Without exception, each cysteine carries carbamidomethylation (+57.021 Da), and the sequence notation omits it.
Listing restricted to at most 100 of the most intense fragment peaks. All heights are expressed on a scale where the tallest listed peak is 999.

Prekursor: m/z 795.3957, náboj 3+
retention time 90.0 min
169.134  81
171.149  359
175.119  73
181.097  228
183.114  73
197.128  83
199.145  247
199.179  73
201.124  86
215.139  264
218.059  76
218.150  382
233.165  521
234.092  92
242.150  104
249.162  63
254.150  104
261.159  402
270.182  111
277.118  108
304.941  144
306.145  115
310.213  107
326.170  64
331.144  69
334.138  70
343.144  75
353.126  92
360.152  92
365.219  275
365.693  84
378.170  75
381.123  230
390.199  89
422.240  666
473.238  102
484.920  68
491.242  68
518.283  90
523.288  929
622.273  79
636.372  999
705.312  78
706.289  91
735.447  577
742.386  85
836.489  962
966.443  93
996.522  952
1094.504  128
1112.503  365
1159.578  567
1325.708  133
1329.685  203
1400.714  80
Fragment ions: y2 +AK = 218.150 | y3 +F = 365.219 | y3 2+ = 183.114 | y4 +G = 422.240 | y5 +T = 523.288 | y6 +L = 636.372 | y7 +V = 735.447 | y8 +T = 836.489 | y9 +C = 996.522 | y10 +Y = 1159.578 | y12 +GL = 1329.685 | y13 +A = 1400.714 | b2 +IF = 261.159 | b3 +E = 390.199 | b4 +T = 491.242 | b10 = 1112.503 | y2-NH3 = 201.124 | b4-H2O = 473.238 | b8-H2O = 966.443 | b10-H2O = 1094.504 | a2 = 233.165 | internal TL-H2O = 197.128 | internal TL = 215.139 | internal CG = 218.059 | internal AGL = 242.150 | internal FE = 277.118 | internal TGF = 306.145 | internal LCG = 331.144 | internal CGY = 381.123
Peptide call: IFETLCGYAGLYCTVLTGFAK [confident, 99%]
Mods: only the fixed ones
Error: +2.5 ppm
Share of listed intensity explained: 77%
Bond coverage: 15 of 20
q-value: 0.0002
From protein: Transglutaminase-like domain-containing protein (DPMN_165243, A0A9D4EVQ6)
Location: 118-138
Organism: Dreissena polymorpha
Order not shown by the fragments: I1-F2, L5-Y8, A20-K21

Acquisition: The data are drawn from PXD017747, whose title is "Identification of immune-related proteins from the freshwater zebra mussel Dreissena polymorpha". Sample species: Dreissena polymorpha. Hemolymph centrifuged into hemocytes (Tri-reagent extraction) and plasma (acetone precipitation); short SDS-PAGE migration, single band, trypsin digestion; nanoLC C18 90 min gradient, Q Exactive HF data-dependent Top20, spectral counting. Peptides were produced with trypsin as the protease. These spectra were measured on Q Exactive HF.